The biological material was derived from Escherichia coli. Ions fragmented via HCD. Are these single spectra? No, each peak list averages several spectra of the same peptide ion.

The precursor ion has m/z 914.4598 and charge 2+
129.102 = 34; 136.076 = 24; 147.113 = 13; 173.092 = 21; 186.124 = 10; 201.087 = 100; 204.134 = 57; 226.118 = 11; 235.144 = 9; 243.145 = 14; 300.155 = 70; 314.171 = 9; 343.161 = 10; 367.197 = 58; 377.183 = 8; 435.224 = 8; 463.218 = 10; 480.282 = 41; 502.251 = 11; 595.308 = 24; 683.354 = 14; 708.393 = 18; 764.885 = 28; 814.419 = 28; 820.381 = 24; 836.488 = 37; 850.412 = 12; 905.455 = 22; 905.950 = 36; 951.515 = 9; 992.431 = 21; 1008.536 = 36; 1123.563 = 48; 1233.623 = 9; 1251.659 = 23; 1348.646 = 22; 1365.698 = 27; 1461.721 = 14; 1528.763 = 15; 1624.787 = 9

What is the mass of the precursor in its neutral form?
By the relation M = (m/z − 1.00728) × 2, M is 1826.905 Da.

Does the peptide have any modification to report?
Yes. Present: deamidation on N9.

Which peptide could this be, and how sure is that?
- AEVYNKDGN[Deamidated]KLDLYGK, probability 99%

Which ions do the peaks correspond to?
y1: 147.113
y2: 204.134
y3: 367.197
y4: 480.282
y5: 595.308
y6: 708.393
y7: 836.488
y8: 951.515
y9: 1008.536
y10: 1123.563
y11: 1251.659
y12: 1365.698
y12^2: 683.354
y13: 1528.763
y13^2: 764.885
y14^2: 814.419
b2: 201.087
b3: 300.155
b4: 463.218
b7: 820.381
b9: 992.431
b12: 1348.646
b13: 1461.721
b14: 1624.787
y1-18: 129.102
y2-18: 186.124
a2: 173.092
a4: 435.224
precursor-18^2: 905.455
precursor-17^2: 905.950
internal-NK: 243.145
internal-VYN: 377.183
Y immonium: 136.076

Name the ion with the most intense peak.
Ion b2 is the peak at m/z 201.087: the first 2 residues (AE), charge 1+.